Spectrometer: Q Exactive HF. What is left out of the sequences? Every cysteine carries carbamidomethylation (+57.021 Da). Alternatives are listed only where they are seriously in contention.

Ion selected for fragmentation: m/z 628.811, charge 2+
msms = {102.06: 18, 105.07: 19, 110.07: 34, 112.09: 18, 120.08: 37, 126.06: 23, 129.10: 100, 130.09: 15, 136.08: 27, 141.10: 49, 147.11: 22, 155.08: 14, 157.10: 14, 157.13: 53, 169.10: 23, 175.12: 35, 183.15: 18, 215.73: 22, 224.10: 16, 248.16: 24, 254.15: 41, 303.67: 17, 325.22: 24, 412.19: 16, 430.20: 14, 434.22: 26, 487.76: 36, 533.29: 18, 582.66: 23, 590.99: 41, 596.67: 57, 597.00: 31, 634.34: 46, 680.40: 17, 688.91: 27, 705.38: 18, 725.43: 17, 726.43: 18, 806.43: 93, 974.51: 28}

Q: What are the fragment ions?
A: 102.06 E immonium; 129.10 y_1-H2O; 130.09 y_1-NH3; 147.11 y_1; 157.13 a_2; 248.16 y_2; 254.15 b_3-H3PO4; 434.22 y_4; 487.76 y_10-H3PO4(2+); 533.29 y_5; 634.34 y_6; 705.38 y_7; 806.43 y_8; 974.51 y_10-H3PO4

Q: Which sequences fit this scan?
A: ALS(ph)VTATVGETK
Confidence: secure, 99%
Other candidates: none in contention

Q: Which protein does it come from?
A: Microtubule-associated serine/threonine-protein kinase 4 (MAST4, O15021), residues 2550 to 2561.

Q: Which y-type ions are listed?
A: y1, y2, y4, y5, y6, y7 and y8.

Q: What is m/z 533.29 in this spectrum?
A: m/z 533.29: y_5, the last 5 residues (VGETK), charge 1+.